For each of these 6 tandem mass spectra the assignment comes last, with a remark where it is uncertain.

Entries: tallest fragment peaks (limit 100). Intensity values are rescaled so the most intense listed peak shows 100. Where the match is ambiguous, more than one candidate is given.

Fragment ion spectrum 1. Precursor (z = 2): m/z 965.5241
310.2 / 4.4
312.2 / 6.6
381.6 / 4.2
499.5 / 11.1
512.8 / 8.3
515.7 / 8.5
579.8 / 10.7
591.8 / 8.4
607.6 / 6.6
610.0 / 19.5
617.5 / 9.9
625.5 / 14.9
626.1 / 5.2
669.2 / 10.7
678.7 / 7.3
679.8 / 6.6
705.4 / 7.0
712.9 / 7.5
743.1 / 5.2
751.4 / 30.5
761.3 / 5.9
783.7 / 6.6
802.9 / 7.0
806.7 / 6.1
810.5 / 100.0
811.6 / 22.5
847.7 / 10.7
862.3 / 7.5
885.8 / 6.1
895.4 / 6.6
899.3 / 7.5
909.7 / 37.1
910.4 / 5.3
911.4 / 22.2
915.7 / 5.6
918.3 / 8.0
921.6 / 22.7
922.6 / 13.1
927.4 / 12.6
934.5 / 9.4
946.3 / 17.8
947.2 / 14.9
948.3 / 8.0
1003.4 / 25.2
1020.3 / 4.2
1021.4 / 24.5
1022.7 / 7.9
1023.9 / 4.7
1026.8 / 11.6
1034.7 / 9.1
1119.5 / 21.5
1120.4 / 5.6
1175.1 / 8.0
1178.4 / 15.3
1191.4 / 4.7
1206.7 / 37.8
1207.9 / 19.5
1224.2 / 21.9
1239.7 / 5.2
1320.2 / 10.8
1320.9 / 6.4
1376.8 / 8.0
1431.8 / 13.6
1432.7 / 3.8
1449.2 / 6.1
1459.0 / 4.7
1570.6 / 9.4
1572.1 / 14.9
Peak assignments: none
Proposed sequence: unknown

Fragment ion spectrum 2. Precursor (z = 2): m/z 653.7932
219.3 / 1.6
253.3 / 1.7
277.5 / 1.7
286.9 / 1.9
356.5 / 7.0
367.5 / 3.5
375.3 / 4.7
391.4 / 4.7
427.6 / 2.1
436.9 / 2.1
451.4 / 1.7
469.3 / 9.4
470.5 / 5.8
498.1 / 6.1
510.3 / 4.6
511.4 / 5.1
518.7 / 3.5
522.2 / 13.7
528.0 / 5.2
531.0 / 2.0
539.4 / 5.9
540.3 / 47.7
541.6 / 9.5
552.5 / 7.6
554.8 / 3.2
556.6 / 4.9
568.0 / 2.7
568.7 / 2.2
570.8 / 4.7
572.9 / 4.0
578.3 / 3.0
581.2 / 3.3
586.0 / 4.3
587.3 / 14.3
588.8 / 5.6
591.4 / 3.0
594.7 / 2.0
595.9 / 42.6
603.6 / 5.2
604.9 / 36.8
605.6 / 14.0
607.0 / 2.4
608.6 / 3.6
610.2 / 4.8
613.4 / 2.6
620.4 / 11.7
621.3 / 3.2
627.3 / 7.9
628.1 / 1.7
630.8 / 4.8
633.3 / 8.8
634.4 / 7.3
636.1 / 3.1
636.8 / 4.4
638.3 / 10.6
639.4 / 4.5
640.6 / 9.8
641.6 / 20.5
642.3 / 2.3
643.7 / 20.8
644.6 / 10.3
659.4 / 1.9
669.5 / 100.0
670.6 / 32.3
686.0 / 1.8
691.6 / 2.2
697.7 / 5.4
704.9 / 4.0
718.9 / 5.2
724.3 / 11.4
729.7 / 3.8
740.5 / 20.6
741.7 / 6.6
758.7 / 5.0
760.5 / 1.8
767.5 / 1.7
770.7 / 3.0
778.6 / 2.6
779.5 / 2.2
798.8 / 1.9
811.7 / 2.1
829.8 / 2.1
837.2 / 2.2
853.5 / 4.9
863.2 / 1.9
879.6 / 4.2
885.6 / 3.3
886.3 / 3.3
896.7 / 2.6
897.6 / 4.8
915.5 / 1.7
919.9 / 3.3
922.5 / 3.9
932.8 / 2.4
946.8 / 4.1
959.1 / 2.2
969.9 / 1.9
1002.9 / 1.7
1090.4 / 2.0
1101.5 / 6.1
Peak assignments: 669.5 = y6, 740.5 = y7 +A, 853.5 = y8 +L, 638.3 = b7, 922.5 = y9-H3PO4, 469.3 = b6-H3PO4, 540.3 = b7-H3PO4, 620.4 = b7-H2O, 604.9 = prec-H3PO4^2, 621.3 = b7-H2O isotope, 639.4 = b7 isotope, 670.6 = y6 isotope
Proposed sequence: AASGS[Phospho]LAPPNADR (moderate, 80%) or AAS[Phospho]GSLAPPNADR (very weak, 15%)
The peaks do not settle the modification site.

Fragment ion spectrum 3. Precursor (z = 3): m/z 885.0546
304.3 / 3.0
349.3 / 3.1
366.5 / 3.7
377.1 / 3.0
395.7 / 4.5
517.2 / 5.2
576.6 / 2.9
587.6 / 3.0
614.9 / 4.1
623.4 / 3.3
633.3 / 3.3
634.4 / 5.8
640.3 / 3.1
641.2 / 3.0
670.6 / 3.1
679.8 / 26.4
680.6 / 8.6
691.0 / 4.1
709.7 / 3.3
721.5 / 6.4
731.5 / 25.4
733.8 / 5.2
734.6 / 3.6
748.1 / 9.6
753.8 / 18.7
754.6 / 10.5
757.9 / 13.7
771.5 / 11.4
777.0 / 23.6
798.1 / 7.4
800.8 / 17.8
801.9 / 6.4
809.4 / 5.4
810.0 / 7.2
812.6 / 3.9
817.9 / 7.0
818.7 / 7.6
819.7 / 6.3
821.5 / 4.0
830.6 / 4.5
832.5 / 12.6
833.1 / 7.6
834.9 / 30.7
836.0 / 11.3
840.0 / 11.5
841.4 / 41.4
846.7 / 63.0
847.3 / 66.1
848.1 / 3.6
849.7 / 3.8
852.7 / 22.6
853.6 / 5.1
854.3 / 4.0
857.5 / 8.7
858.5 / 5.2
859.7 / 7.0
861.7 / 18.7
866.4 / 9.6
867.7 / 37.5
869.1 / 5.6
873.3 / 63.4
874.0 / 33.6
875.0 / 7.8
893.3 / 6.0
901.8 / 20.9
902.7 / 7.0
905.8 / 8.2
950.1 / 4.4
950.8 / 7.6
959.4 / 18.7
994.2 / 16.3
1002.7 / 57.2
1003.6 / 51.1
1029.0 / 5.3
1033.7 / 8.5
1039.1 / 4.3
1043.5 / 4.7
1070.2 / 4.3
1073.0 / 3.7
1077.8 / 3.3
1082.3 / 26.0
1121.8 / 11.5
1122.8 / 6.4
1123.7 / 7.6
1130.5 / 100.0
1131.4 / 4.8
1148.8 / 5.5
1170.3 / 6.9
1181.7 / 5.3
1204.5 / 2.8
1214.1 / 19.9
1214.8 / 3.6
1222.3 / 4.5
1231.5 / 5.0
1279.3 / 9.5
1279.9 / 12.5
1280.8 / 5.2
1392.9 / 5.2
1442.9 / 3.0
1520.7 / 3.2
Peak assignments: 731.5 = y6, 1033.7 = y9 +QSS, 679.8 = y12^2 +PLN, 800.8 = y14^2 +SR, 901.8 = y16^2 +SN, 959.4 = y17^2 +D, 1002.7 = y18^2 +S, 1130.5 = y21^2 +PSA, 377.1 = b3-H2O, 633.3 = b6-NH3, 841.4 = b9-H3PO4, 753.8 = b14^2 or y21^3, 852.7 = prec-H3PO4^3
Proposed sequence: QVS[Phospho]PSASDSNSRPLNQSSPSEQDR (strong, 85%) or QVSPS[Phospho]ASDSNSRPLNQSSPSEQDR (very weak, 10%)
The peaks do not settle the modification site.
Molecular formula: C101H166N35O47P
Monoisotopic mass: 2652.1413 Da
Order not shown by the fragments: Q1-S3, P4-A6, S9-N10, S11-R12, P13-N15, Q16-S18, P19-R24

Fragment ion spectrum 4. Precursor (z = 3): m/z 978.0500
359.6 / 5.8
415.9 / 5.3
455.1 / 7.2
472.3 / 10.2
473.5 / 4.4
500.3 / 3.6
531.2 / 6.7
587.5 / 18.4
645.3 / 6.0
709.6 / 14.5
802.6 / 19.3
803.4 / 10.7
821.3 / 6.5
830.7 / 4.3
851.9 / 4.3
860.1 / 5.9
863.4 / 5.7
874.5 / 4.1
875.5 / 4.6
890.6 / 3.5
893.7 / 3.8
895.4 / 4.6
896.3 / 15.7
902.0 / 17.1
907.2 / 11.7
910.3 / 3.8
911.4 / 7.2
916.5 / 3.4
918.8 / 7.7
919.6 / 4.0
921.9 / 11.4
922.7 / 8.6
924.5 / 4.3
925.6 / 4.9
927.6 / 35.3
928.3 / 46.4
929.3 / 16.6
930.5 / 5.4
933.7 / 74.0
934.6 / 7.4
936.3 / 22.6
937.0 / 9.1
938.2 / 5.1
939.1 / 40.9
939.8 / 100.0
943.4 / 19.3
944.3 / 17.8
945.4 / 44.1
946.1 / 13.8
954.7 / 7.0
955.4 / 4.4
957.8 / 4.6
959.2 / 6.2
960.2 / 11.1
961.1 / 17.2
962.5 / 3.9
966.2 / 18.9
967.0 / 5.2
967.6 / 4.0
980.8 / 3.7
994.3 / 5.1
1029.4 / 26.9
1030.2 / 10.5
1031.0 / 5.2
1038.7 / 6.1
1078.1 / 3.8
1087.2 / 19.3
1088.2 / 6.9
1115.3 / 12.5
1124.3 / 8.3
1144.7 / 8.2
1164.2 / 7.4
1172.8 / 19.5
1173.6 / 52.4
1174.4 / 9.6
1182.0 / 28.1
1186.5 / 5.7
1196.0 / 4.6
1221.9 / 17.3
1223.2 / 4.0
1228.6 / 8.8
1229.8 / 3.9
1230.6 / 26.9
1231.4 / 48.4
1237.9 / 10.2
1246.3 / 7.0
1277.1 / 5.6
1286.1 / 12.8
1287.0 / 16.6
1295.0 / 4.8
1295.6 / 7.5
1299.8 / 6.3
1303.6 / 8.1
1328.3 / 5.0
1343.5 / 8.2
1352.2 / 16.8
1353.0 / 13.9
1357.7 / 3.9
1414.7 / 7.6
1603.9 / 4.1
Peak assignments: none
Proposed sequence: not identified

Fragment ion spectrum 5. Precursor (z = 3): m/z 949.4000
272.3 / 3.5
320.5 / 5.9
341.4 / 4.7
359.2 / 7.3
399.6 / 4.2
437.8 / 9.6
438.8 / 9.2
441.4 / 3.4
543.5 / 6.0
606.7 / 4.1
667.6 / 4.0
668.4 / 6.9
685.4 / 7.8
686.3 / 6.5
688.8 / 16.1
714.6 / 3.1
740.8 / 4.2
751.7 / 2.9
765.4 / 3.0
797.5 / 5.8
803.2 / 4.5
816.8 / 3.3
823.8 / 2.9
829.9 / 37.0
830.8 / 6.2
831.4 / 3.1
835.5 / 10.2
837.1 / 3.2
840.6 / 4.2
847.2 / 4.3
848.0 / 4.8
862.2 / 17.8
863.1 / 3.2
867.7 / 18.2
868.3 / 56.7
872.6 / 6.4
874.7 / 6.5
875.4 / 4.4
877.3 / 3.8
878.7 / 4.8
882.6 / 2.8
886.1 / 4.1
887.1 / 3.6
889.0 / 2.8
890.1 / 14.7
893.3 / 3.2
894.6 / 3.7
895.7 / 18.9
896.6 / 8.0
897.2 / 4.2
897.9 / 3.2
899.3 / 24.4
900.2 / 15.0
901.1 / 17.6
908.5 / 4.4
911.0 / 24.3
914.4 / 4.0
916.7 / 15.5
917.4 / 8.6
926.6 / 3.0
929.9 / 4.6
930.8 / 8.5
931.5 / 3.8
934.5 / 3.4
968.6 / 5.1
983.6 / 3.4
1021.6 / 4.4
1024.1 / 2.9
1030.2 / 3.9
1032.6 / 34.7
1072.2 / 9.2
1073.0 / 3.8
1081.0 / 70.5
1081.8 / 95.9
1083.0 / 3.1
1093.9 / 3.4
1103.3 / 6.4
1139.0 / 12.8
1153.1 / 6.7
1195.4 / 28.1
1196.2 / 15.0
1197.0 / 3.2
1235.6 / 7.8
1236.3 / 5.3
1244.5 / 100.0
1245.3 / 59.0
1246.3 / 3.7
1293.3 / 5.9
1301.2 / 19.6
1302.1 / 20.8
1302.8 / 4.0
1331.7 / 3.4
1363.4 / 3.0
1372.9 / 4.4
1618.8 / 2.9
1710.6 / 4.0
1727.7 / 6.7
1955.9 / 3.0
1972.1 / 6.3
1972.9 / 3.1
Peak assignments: 272.3 = y5^2, 437.8 = y8^2 +PPH, 688.8 = y13^2, 829.9 = y15^2 +S[Phospho]D, 968.6 = y17^2 +YN, 1081.8 = y19^2 +PE, 1139.0 = y20^2 +D, 1244.5 = y22^2 +PN, 868.3 = y23^3 +N, 359.2 = b3 +IMN, 685.4 = b6 +PND, 862.2 = y23-H2O^3, 893.3 = b8-H2O, 1103.3 = b20-H3PO4^2, 1032.6 = y19-H3PO4^2 or y18^2, 916.7 = prec-H3PO4^3
Proposed sequence: IMNPNDPEYNS[Phospho]DSQSQ[Deamidated]APPHPPSSR (weak, 45%) or IMNPNDPEYNS[Phospho]DSQ[Deamidated]SQAPPHPPSSR (very weak, 30%) or IMNPNDPEYNSDSQS[Phospho]Q[Deamidated]APPHPPSSR (very weak, 15%)
The peaks do not settle the modification site.

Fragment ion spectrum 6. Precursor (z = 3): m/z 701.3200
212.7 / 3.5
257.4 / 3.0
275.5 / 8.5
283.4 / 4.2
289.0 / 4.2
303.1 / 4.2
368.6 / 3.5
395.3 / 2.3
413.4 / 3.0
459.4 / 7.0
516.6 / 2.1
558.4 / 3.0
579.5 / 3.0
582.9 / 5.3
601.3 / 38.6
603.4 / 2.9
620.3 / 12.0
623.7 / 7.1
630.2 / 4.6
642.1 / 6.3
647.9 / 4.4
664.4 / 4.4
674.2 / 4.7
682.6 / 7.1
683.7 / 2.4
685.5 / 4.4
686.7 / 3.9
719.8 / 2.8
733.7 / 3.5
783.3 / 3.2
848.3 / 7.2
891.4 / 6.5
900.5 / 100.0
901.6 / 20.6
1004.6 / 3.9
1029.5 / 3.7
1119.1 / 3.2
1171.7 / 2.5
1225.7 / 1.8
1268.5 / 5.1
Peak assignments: none
Proposed sequence: unassigned

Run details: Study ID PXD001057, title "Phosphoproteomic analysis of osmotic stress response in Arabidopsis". Source organism: Arabidopsis thaliana. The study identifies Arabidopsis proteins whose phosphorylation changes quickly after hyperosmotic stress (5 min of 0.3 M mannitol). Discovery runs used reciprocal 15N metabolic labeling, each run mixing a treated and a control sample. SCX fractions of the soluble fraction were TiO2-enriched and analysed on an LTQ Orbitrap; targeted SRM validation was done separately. The data come from LTQ Orbitrap. Fragment tolerance: 0.5 m/z.